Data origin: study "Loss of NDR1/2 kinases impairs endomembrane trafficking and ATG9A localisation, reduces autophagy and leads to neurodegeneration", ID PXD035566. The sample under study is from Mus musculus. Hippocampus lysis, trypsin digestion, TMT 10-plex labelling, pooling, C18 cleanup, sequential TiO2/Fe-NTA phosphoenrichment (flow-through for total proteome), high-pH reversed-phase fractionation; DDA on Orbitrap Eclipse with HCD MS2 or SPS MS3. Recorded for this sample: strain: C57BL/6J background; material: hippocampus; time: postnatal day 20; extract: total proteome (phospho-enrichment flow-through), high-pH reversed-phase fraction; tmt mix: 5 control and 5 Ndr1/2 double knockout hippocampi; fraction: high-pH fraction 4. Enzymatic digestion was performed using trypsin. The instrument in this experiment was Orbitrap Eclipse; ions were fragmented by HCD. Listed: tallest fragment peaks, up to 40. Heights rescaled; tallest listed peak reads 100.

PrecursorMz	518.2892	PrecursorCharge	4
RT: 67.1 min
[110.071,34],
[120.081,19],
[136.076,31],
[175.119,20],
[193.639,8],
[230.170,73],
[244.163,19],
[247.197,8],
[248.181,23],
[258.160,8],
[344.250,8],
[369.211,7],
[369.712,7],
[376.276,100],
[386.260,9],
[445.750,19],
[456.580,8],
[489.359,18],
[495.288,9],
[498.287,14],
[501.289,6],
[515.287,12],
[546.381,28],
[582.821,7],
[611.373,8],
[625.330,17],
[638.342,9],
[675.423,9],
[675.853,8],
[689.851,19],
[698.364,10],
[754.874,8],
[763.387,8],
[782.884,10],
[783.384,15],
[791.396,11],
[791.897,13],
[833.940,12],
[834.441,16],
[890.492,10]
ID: [+229.1629]-REIFDRYGEEGLK[+229.1629] [99%]
Modified residues: a TMT 6/10/11-plex tag on the N-terminus and a TMT 6/10/11-plex tag on K13
Error: -1.7 ppm
Share of listed intensity explained: 71%
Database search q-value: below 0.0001
Neutral mass: 2069.128 Da
Order taken from the database: I3-D5, R6-E9
Fragment matches:
m/z 376.276: y_1 +K[+229.1629]
m/z 489.359: y_2 +L
m/z 546.381: y_3 +G
m/z 675.423: y_4 +E
m/z 193.639: b_1²⁺ +[+229.1629]-R
m/z 258.160: b_2²⁺ +E
m/z 890.492: b_5 +IFD
m/z 445.750: b_5²⁺
m/z 698.364: b_9²⁺
m/z 791.396: b_11²⁺ +EG
m/z 833.940: y_12-H2O²⁺
m/z 498.287: b_2-NH3
m/z 611.373: b_3-NH3
m/z 515.287: b_6-NH3²⁺
m/z 625.330: b_8-NH3²⁺
m/z 689.851: b_9-NH3²⁺
m/z 782.884: b_11-NH3²⁺
m/z 120.081: imm. F
m/z 136.076: imm. Y
m/z 230.170: cleaved tag
m/z 783.384: b_11-NH3²⁺ isotope
m/z 791.897: b_11²⁺ isotope
m/z 834.441: y_12-H2O²⁺ isotope